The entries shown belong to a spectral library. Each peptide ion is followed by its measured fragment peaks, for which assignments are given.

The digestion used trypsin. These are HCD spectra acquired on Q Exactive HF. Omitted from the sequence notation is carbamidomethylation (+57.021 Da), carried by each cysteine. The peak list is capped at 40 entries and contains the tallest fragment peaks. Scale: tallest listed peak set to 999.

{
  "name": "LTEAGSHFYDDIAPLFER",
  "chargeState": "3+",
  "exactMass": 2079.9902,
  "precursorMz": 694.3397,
  "mass": [102.055, 102.068, 103.039, 110.071, 113.060, 117.091, 120.081, 124.081, 129.102, 131.070, 133.086, 136.076, 142.123, 146.094, 155.099, 175.096, 175.119, 177.112, 183.149, 187.144, 197.128, 199.125, 201.123, 215.139, 226.180, 331.187, 451.230, 564.312, 579.385, 597.392, 615.403, 661.367, 732.403, 828.439, 845.484, 984.948, 1236.523, 1238.583, 1385.671, 1386.679],
  "ab": [41, 208, 52, 51, 49, 79, 179, 130, 91, 73, 999, 82, 75, 45, 45, 59, 78, 214, 59, 141, 65, 37, 40, 100, 52, 129, 74, 79, 70, 153, 323, 415, 156, 38, 46, 48, 97, 69, 41, 44],
  "annotation": ["Imm-E", "", "", "Imm-H", "", "", "Imm-F", "", "", "", "", "Imm-Y", "", "", "", "", "y_1", "", "", "a_2", "b_2-H2O", "", "", "b_2", "", "y_5++", "y_3", "y_4", "", "", "", "y_5", "y_6", "", "y_7", "", "b_11", "", "y_11", "y_11 isotope"]
}
Probability correct: 99%

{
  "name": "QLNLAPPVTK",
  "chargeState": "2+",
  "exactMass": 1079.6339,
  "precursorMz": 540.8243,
  "mass": [101.072, 120.081, 129.066, 129.102, 130.065, 136.076, 147.112, 159.092, 168.077, 175.119, 187.087, 196.144, 197.129, 201.123, 214.155, 224.139, 225.123, 229.118, 242.149, 248.161, 294.181, 327.144, 339.165, 355.140, 424.255, 444.282, 452.250, 522.302, 523.317, 531.820, 532.218, 570.216, 612.368, 639.237, 710.274, 725.455, 839.503, 896.354, 897.347, 953.386],
  "ab": [218, 236, 180, 336, 204, 282, 209, 764, 578, 319, 370, 306, 496, 221, 607, 220, 217, 159, 228, 226, 157, 184, 838, 385, 174, 185, 158, 293, 224, 362, 550, 165, 587, 999, 848, 175, 370, 371, 171, 148],
  "annotation": ["a_1", "", "", "y_1-H2O", "", "", "y_1", "", "", "", "", "", "", "", "a_2", "b_2-H2O", "b_2-NH3", "", "b_2", "y_2", "PPV internal", "", "b_3-NH3", "", "", "y_4", "b_4-NH3", "b_5-H2O", "y_5-H2O", "p-H2O++", "", "", "y_6", "", "", "y_7", "y_8", "", "", ""]
}
Probability correct: 99%

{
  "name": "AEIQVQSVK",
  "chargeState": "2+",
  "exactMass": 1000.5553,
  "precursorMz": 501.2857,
  "mass": [70.066, 72.081, 84.045, 84.081, 86.097, 101.071, 102.055, 104.053, 110.072, 120.081, 129.102, 130.086, 136.076, 147.113, 155.082, 167.056, 173.093, 173.129, 175.119, 187.108, 197.129, 201.087, 201.123, 214.588, 215.139, 226.155, 239.095, 242.151, 244.165, 282.108, 299.062, 344.976, 358.107, 415.038, 461.272, 560.338, 671.372, 688.393, 789.366, 801.478],
  "ab": [399, 185, 159, 183, 999, 95, 245, 97, 73, 204, 492, 80, 73, 165, 123, 245, 227, 180, 126, 134, 83, 263, 156, 67, 92, 90, 93, 102, 308, 116, 472, 91, 345, 132, 91, 144, 119, 140, 122, 123],
  "annotation": ["", "Imm-V", "Imm-E-H2O", "Imm-K-NH3", "Imm-L/I", "Imm-Q", "Imm-E", "", "", "", "y_1-H2O", "y_1-NH3", "", "y_1", "", "", "a_2", "", "", "", "", "b_2", "", "", "", "", "", "", "", "", "", "", "", "", "y_4", "y_5", "y_6-NH3", "y_6", "", "y_7"]
}
Probability correct: 99%

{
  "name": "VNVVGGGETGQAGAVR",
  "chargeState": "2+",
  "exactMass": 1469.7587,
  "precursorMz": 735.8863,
  "mass": [126.055, 136.075, 138.055, 169.097, 171.149, 175.119, 186.124, 197.092, 199.145, 214.118, 268.166, 271.140, 274.188, 285.193, 296.160, 301.116, 313.187, 367.233, 370.208, 384.259, 402.246, 412.255, 424.254, 473.283, 570.788, 579.793, 588.310, 601.341, 658.364, 759.412, 888.459, 945.477, 1002.498, 1004.491, 1041.503, 1042.500, 1059.518, 1158.587, 1257.647, 1382.645],
  "ab": [10, 14, 38, 22, 45, 53, 79, 76, 30, 999, 49, 19, 24, 37, 18, 15, 624, 46, 28, 32, 47, 25, 16, 45, 16, 42, 15, 21, 82, 137, 42, 90, 172, 22, 19, 19, 776, 333, 39, 19],
  "annotation": ["", "", "", "", "VV-CO internal", "y_1", "a_2", "b_2-NH3", "VV internal", "b_2", "", "VGGG internal", "y_2", "a_3", "b_3-NH3", "GGGE internal", "b_3", "", "NVVG internal", "a_4", "y_4", "b_4", "", "y_5", "y_13-H2O++", "y_13++", "", "y_6", "y_7", "y_8", "y_9", "y_10", "y_11", "", "y_12-H2O", "y_12-NH3", "y_12", "y_13", "y_14", ""]
}
Probability correct: 99%

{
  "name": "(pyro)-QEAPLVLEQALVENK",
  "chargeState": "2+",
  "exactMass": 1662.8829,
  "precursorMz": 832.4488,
  "mass": [115.087, 129.102, 147.113, 183.149, 211.144, 226.117, 244.129, 261.156, 282.182, 282.218, 310.213, 371.191, 372.187, 381.177, 390.198, 409.171, 442.228, 489.267, 494.261, 522.256, 541.299, 552.343, 555.313, 593.327, 602.351, 621.324, 654.382, 673.386, 676.892, 734.410, 751.433, 783.433, 784.426, 801.447, 913.472, 930.489, 1043.573, 1062.545, 1142.642, 1255.732],
  "ab": [63, 152, 108, 658, 379, 62, 55, 353, 53, 115, 284, 50, 314, 277, 319, 999, 160, 354, 645, 915, 109, 67, 115, 78, 213, 368, 131, 180, 113, 87, 54, 65, 96, 148, 52, 457, 889, 153, 387, 59],
  "annotation": ["", "y_1-H2O", "y_1", "PL-CO internal", "PL internal", "", "y_2-NH3", "y_2", "APL internal", "", "PLV internal", "LEQ internal", "y_3-H2O", "a_4", "y_3", "b_4", "LEQA internal", "y_4", "a_5", "b_5", "", "PLVLE internal", "", "a_6", "y_5", "b_6", "", "y_6", "y_12++", "b_7", "", "y_7-H2O", "y_7-NH3", "y_7", "", "y_8", "y_9", "b_10", "y_10", "y_11"]
}
Probability correct: 99%

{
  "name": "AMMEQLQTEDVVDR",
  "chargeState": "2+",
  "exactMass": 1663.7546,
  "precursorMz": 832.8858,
  "mass": [101.071, 104.053, 127.087, 175.090, 175.119, 203.085, 233.096, 240.097, 258.108, 261.090, 278.116, 289.104, 290.146, 334.124, 353.181, 355.070, 389.151, 389.213, 460.185, 463.167, 481.210, 488.284, 502.235, 584.293, 591.224, 592.803, 603.308, 704.310, 732.347, 943.447, 944.438, 961.459, 963.457, 1074.545, 1075.532, 1185.575, 1202.604, 1313.628, 1331.642, 1462.690],
  "ab": [202, 270, 474, 527, 573, 731, 64, 69, 152, 496, 60, 194, 216, 257, 139, 141, 445, 312, 63, 186, 143, 356, 66, 62, 82, 58, 298, 161, 344, 216, 409, 999, 152, 944, 376, 213, 457, 67, 294, 153],
  "annotation": ["Imm-Q", "Imm-M", "", "a_2", "y_1", "b_2", "ME-CO internal", "EQ-H2O internal", "EQ internal", "ME internal", "", "", "y_2", "b_3", "", "", "MEQ internal", "y_3", "", "b_4", "", "y_4", "MEQL internal", "", "b_5", "y_10-H2O++", "y_5", "b_6", "y_6", "y_8-H2O", "y_8-NH3", "y_8", "", "y_9", "", "y_10-NH3", "y_10", "y_11-H2O", "y_11", "y_12"]
}
Probability correct: 99%